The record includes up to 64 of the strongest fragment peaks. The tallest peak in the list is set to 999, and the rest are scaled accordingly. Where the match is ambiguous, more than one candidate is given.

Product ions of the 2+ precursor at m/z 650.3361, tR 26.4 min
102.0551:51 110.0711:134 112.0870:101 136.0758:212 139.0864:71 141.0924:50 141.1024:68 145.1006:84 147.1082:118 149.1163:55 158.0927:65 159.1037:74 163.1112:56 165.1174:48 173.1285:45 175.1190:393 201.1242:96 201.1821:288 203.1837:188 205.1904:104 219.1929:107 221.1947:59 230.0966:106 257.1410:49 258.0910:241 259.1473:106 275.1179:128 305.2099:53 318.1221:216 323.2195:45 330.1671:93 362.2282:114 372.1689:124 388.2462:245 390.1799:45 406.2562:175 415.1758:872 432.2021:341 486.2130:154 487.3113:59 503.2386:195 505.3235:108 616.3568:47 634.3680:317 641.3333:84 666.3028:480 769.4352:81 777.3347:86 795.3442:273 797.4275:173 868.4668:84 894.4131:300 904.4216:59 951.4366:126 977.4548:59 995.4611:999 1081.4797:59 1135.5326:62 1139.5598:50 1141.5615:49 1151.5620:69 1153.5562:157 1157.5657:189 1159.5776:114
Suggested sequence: (itraq8)-TVEYAPC(cam)R
Estimated probability: 0.99
Chemical formula: C49[13C]7H90N15[15N]O17S
Error: -1.5 ppm
Bond coverage: 6 of 7
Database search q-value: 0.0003
Neutral mass: 1298.658 Da
Annotation:
ion	m/z
y1	175.1190
y3	432.2021
y4	503.2386
y5	666.3028
y6	795.3442
y7	894.4131
b1	406.2562
b2	505.3235
b3	634.3680
b4	797.4275
b5	868.4668
y1-NH3	158.0927
y2-NH3	318.1221
y3-NH3	415.1758
y4-NH3	486.2130
y6-H2O	777.3347
b2-H2O	487.3113
b3-H2O	616.3568
a4	769.4352
p-H2O(2+)	641.3333
int. PC(cam)-CO	230.0966
int. PC(cam)	258.0910
immonium E	102.0551
immonium R-NH3	112.0870
immonium Y	136.0758
intact tag	305.2099

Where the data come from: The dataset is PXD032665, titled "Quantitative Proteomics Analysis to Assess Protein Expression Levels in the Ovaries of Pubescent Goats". In terms of species, the sample is from Capra hircus. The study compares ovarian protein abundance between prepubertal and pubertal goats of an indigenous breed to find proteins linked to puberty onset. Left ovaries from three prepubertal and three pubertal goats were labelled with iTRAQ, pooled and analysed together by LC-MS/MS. Sample conditions: strain: Anhui white goat; material: ovary; itraq mix: prepubertal and pubertal ovaries. The digestion used trypsin. Source instrument: Q Exactive HF.